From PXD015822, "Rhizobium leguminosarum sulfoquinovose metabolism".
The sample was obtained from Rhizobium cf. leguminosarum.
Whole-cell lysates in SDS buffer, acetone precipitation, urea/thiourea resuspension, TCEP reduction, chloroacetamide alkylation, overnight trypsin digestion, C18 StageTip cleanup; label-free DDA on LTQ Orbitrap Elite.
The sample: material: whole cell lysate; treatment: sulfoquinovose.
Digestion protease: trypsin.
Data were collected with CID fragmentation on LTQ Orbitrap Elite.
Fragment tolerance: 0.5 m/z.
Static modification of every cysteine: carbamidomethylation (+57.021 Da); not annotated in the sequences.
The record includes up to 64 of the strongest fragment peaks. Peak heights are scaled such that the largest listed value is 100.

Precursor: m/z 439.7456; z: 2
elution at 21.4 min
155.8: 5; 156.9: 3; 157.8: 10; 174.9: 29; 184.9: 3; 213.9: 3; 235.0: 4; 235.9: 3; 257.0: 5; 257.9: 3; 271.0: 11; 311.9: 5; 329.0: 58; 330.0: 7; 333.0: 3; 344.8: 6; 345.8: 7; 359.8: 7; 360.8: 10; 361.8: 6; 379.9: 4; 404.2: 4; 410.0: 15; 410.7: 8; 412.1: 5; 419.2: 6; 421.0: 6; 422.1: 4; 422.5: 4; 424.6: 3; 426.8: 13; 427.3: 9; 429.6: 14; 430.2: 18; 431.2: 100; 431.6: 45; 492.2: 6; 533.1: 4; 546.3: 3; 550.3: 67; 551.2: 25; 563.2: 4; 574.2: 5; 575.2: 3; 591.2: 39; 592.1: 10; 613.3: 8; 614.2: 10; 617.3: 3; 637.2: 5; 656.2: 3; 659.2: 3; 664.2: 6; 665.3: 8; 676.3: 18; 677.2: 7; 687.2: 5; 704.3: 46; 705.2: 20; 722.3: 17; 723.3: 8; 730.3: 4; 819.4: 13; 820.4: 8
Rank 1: RGDYVIR
ID confidence: 99%
Precursor mass error: -0.4 ppm; Explained intensity: 48%; Bonds covered: 6 of 6; Protein match: Histidine--tRNA ligase (hisS, A0A8G2MNI3); Location: 166-172; Order not shown by the fragments: none
Ion assignments:
174.9	y1
329.0	b3
431.6	parent-17^2+
492.2	b4
550.3	y4
551.2	y4 iso1
563.2	a5
574.2	b5-17
591.2	b5
592.1	b5 iso1
665.3	y5
676.3	a6
687.2	b6-17
704.3	b6
722.3	y6
723.3	y6 iso1